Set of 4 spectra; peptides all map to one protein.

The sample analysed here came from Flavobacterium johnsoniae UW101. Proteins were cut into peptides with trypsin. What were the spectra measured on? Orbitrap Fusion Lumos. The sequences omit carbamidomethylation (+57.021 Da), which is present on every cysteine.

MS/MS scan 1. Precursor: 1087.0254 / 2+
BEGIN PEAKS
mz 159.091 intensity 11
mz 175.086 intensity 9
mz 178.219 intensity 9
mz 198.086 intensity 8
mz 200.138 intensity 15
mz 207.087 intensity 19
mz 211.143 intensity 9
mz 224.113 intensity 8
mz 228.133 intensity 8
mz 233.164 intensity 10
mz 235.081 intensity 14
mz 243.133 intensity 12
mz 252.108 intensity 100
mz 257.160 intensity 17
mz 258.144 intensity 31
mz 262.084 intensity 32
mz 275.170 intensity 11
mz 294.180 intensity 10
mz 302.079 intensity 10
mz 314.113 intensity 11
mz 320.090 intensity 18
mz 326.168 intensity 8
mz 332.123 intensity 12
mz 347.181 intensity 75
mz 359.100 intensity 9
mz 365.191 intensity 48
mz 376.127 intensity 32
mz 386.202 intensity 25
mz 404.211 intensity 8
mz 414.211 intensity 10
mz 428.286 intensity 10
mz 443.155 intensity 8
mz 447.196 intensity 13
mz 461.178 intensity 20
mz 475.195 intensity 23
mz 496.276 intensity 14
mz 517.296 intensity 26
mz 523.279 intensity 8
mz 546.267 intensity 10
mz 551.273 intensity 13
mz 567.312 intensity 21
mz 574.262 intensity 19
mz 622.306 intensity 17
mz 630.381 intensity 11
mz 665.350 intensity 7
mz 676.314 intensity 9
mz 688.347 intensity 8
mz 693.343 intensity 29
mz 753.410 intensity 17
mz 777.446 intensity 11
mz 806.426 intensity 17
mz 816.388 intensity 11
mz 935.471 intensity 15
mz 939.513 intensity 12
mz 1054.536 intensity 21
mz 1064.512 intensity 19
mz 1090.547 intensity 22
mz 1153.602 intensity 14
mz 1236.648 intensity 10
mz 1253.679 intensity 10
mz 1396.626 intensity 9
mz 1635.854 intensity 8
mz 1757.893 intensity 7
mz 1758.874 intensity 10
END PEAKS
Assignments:
y2 +FK 294.180
y4 +TT 496.276
y5 +A 567.312
y7 +SV 753.410
y9 +SV 939.513
y10 +D 1054.536
y11 +V 1153.602
b2 +M[Oxidation]N 262.084
b3 +N 376.127
b4 +V 475.195
b2-CH4SO 198.086
b3-NH3 359.100
Putative peptide: M[Oxidation]NNVAM[Oxidation]DIVVDSVSVATTFK
Probability correct: 0.99

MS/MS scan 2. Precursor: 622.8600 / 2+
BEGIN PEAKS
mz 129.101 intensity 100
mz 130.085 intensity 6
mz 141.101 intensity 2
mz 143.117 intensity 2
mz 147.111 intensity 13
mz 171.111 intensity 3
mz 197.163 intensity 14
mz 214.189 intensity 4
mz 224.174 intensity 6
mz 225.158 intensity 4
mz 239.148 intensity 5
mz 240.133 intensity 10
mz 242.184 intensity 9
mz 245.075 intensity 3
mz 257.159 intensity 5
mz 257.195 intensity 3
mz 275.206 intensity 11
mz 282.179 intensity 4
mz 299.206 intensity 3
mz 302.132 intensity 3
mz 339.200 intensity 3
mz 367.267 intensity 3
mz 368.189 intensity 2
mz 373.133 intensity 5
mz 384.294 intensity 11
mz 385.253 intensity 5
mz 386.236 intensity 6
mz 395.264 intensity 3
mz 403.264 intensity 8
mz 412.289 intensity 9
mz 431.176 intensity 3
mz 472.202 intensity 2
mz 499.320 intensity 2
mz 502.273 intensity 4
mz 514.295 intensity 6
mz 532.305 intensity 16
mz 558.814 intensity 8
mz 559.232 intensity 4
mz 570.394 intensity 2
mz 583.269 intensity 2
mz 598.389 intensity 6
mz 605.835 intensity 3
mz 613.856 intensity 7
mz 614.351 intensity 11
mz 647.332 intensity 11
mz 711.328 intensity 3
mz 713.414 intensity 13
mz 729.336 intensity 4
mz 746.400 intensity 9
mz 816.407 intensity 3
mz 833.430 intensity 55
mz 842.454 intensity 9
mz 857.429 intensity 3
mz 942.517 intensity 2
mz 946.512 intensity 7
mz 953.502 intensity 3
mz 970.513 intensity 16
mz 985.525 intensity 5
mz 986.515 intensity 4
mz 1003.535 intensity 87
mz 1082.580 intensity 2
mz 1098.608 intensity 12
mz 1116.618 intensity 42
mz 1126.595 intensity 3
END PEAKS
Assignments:
y1 +K 147.111
y2 +K 275.206
y3 +Q 403.264
y4 +E 532.305
y5 +D 647.332
y6 +V 746.400
y7 +S 833.430
y8 +I 946.512
y9 +G 1003.535
y9^2+ 502.273
y10 +L 1116.618
y10^2+ 558.814
b2 +KL 242.184
b3 +G 299.206
b4 +I 412.289
b5 +S 499.320
b6 +V 598.389
b7 +D 713.414
b8 +E 842.454
b9 +Q 970.513
b10 +K 1098.608
y1-H2O 129.101
y1-NH3 130.085
y2-H2O 257.195
y3-H2O 385.253
y3-NH3 386.236
y4-H2O 514.295
y7-NH3 816.407
y9-H2O 985.525
y9-NH3 986.515
b2-H2O 224.174
b2-NH3 225.158
b3-NH3 282.179
b4-NH3 395.264
a2 214.189
a4 384.294
a6 570.394
a9 942.517
precursor-H2O^2+ 613.856
precursor-NH3^2+ 614.351
internal LG-CO 143.117
internal LG 171.111
internal DE 245.075
internal QK 257.159
internal SVD 302.132
internal DEQ 373.133
internal SVDE 431.176
internal VDEQ 472.202
Putative peptide: KLGISVDEQKK
Probability correct: 0.99

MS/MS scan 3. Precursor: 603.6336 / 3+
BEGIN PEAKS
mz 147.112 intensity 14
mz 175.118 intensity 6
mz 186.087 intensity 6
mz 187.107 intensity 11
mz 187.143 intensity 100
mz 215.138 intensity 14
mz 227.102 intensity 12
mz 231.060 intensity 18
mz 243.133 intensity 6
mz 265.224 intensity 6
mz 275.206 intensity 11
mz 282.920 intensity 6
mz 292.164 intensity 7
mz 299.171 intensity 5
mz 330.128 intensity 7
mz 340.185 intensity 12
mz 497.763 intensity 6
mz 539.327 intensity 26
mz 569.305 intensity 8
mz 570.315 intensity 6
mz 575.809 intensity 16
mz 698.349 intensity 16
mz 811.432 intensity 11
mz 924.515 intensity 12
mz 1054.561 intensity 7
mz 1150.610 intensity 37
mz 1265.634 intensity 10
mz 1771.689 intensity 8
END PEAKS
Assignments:
y1 +K 147.112
y2 +K 275.206
y4 +MY 569.305
y5 +E 698.349
y6 +L 811.432
y7 +L 924.515
y9 +PE 1150.610
y9^2+ 575.809
y10 +D 1265.634
b2 +TL 215.138
a2 187.143
internal PE 227.102
internal DD 231.060
internal EL 243.133
internal YK 292.164
internal DDV 330.128
internal PEL 340.185
Putative peptide: TLDDVDPELLEMYKK
Probability correct: 0.99

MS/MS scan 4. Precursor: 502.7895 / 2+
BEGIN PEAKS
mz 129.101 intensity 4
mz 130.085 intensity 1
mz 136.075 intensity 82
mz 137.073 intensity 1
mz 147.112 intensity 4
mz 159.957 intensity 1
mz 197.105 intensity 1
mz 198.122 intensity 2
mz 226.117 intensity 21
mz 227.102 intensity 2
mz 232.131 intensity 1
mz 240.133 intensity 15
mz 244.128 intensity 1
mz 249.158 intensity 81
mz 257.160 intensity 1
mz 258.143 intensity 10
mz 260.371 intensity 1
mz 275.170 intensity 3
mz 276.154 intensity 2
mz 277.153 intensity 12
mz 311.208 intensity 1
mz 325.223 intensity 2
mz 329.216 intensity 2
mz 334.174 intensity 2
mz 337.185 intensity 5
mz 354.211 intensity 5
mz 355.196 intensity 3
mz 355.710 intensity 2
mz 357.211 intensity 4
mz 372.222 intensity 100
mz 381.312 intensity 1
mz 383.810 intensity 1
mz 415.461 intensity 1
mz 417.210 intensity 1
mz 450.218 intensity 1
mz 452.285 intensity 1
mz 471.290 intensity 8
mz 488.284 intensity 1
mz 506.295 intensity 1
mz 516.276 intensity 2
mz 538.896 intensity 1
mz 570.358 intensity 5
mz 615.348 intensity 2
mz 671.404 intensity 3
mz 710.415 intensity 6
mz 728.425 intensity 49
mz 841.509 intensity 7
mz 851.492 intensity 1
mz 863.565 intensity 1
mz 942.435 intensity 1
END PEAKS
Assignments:
y1 +K 147.112
y2 +Q 275.170
y3 +P 372.222
y4 +V 471.290
y5 +V 570.358
y6 +T 671.404
y7 +G 728.425
y8 +L 841.509
b2 +YL 277.153
b3 +G 334.174
y1-H2O 129.101
y1-NH3 130.085
y2-H2O 257.160
y2-NH3 258.143
y3-H2O 354.211
y3-NH3 355.196
y7-H2O 710.415
y7-H2O^2+ 355.710
b4-H2O 417.210
b5-H2O 516.276
b6-H2O 615.348
a2 249.158
internal PQ-CO 198.122
internal PQ 226.117
internal GTVV 357.211
immonium Y 136.075
Putative peptide: YLGTVVPQK
Probability correct: 0.99

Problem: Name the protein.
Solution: FeS assembly protein SufB (Fjoh_1184, A5FKQ8).

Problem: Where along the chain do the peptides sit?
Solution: TLDDVDPELLEMYKK (99-113), KLGISVDEQKK (113-123), MNNVAMDIVVDSVSVATTFK (124-143), YLGTVVPQK (170-178).

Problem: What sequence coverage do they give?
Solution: Of 482 residues, they cover 54 (11%).